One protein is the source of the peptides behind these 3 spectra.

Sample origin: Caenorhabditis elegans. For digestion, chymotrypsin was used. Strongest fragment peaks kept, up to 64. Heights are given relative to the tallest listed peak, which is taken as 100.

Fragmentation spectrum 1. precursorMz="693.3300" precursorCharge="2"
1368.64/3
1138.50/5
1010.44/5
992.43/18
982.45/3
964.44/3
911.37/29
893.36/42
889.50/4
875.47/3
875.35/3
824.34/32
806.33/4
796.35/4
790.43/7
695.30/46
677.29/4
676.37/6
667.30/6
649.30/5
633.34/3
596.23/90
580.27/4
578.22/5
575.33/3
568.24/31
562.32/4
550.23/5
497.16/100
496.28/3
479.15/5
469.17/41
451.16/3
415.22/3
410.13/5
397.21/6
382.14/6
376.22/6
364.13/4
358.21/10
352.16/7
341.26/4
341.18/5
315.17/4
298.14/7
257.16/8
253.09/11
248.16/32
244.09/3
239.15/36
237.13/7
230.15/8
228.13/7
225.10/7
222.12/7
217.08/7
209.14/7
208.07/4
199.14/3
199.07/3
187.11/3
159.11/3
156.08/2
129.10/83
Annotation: b4 497.16; b5 596.23; b6 695.30; b8-H2O 893.36; a4 469.17; b7 824.34; y2 248.16; a5 568.24; b8 911.37; b9-H2O 992.43; internal DH 253.09; y3-H2O 358.21; y2-H2O 230.15; internal QK 257.16; internal DH-CO 225.10; y7 790.43; internal DHV 352.16; internal HV 237.13; internal VQ 228.13; internal HV-CO 209.14; a2 217.08; a6 667.30; internal EDH 382.14; y3 376.22; b4-H2O 479.15; b10 1138.50; b5-H2O 578.22; b9 1010.44; b6-H2O 677.29; a7 796.35; y8 889.50; b7-H2O 806.33; y5 562.32; internal SVQ 315.17; internal EDH-H2O 364.13; internal SV 187.11; internal VV 199.14; internal SV-CO 159.11; internal VVES 415.22; a9 982.45
Shortlist:
#1 DEDHVVESVQKT, probability 0.95
#2 DEHDVVESVQKT, probability 0.05
The peaks leave doubt about the order of one residue pair.

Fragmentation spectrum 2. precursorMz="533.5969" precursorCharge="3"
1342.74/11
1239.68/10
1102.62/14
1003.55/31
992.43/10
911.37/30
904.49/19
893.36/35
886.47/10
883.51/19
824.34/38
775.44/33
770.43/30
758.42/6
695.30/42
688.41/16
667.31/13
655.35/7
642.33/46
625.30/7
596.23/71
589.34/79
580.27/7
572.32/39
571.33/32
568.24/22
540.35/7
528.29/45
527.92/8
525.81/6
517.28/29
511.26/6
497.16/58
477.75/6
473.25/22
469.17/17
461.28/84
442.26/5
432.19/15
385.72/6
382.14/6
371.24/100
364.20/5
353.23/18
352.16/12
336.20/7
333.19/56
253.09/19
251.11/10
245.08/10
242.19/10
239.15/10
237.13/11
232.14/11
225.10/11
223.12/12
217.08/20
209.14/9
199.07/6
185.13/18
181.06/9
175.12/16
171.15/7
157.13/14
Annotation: y4 461.28; y5 589.34; b5 596.23; b4 497.16; y3 333.19; b6 695.30; y5-NH3 572.32; b7 824.34; b8-H2O 893.36; y7 775.44; y5-H2O 571.33; y9 1003.55; b8 911.37; a5 568.24; a2 217.08; internal DH 253.09; y8 904.49; a4 469.17; y6 688.41; y1 175.12; y10 1102.62; a6 667.31; internal DHV 352.16; internal HV 237.13; y2 232.14; internal DH-CO 225.10; b2 245.08; y11 1239.68; b9-H2O 992.43; y8-H2O 886.47; internal HV-CO 209.14; parent-NH3^3 527.92; internal HVV 336.20; y7-NH3 758.42; internal EDH 382.14
Shortlist:
#1 DEDHVVESVQKTGR, probability 0.99

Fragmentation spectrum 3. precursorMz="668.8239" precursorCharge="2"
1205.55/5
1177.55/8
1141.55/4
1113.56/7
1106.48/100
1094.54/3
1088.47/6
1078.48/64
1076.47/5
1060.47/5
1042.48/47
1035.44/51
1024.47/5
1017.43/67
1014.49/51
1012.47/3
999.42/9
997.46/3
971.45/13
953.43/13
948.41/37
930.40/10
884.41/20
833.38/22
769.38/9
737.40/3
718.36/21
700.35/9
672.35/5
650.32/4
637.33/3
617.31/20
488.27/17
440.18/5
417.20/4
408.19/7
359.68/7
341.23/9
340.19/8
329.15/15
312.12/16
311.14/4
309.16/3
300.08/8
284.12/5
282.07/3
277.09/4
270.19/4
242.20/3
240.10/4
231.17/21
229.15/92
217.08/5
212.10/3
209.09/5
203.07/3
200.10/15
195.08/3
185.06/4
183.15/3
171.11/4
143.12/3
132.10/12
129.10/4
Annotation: b10 1106.48; b9-H2O 1017.43; a10 1078.48; b9 1035.44; b10-CH4SO 1042.48; b8 948.41; b7 833.38; y2 231.17; b6 718.36; b8-CH4SO 884.41; b5 617.31; b4 488.27; b9-CH4SO 971.45; y1 132.10; b8-H2O 930.40; b3 341.23; b7-CH4SO 769.38; b6-H2O 700.35; a11 1177.55; b6^2 359.68; b7-H2O^2 408.19; b10-H2O 1088.47; internal TD 217.08; b11 1205.55; b11-CH4SO 1141.55; b2 270.19; internal M(ox)E 277.09; b7^2 417.20; internal AV 171.11; internal DS-H2O 185.06; internal AV-CO 143.12; internal DS 203.07; a2 242.20
Shortlist:
#1 RIAM(ox)ETDDSAVL, probability 0.99

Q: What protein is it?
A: 2-oxoisovalerate dehydrogenase subunit beta, mitochondrial (bckd-1b, Q93619).

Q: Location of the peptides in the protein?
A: RIAMETDDSAVL (56-67), DEDHVVESVQKT (285-296), DEDHVVESVQKTGR (285-298).

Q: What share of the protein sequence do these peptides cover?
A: 26 of 366 residues covered (7%).